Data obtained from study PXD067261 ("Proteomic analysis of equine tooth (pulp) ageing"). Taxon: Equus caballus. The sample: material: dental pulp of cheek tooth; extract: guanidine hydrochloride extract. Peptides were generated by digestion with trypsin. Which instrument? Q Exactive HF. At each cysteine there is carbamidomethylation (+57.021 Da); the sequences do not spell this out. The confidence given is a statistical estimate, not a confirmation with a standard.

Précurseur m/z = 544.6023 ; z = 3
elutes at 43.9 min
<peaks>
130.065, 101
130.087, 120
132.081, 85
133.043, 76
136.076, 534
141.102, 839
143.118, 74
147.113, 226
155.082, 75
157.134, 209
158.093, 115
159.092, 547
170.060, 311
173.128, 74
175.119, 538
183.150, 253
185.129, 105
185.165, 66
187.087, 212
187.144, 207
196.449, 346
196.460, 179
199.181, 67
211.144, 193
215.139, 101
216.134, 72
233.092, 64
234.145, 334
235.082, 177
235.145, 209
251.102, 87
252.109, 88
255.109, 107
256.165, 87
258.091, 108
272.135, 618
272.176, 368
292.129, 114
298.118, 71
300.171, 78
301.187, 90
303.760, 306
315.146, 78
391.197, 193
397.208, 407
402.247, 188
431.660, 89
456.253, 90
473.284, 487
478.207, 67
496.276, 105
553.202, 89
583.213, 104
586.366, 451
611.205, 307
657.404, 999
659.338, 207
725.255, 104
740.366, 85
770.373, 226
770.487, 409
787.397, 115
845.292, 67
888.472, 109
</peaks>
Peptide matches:
#1 LPCSENHLALALNR with an aluminium ion in place of three protons (+23.958 Da); the site is not settled (strong)
Protein: Albumin (ALB, P35747) | Protein positions: 469-482
Assignments:
<peaks>
130.065, 101 [?]
130.087, 120 [?]
132.081, 85 [?]
133.043, 76 [Imm-C(cam)]
136.076, 534 [?]
141.102, 839 [?]
143.118, 74 [?]
147.113, 226 [?]
155.082, 75 [?]
157.134, 209 [?]
158.093, 115 [y1-NH3]
159.092, 547 [?]
170.060, 311 [?]
173.128, 74 [?]
175.119, 538 [y1]
183.150, 253 [a2]
185.129, 105 [?]
185.165, 66 [?]
187.087, 212 [?]
187.144, 207 [?]
196.449, 346 [?]
196.460, 179 [?]
199.181, 67 [?]
211.144, 193 [b2]
215.139, 101 [?]
216.134, 72 [?]
233.092, 64 [?]
234.145, 334 [?]
235.082, 177 [?]
235.145, 209 [?]
251.102, 87 [?]
252.109, 88 [?]
255.109, 107 [?]
256.165, 87 [int ALA]
258.091, 108 [?]
272.135, 618 [y2-NH3]
272.176, 368 [?]
292.129, 114 [?]
298.118, 71 [?]
300.171, 78 [?]
301.187, 90 [?]
303.760, 306 [?]
315.146, 78 [?]
391.197, 193 [?]
397.208, 407 [?]
402.247, 188 [y3]
431.660, 89 [b7(2+)]
456.253, 90 [y4-NH3]
473.284, 487 [y4]
478.207, 67 [?]
496.276, 105 [?]
553.202, 89 [?]
583.213, 104 [a5]
586.366, 451 [y5]
611.205, 307 [b5]
657.404, 999 [y6]
659.338, 207 [?]
725.255, 104 [b6]
740.366, 85 [?]
770.373, 226 [?]
770.487, 409 [y7]
787.397, 115 [?]
845.292, 67 [b7-NH3]
888.472, 109 [?]
</peaks>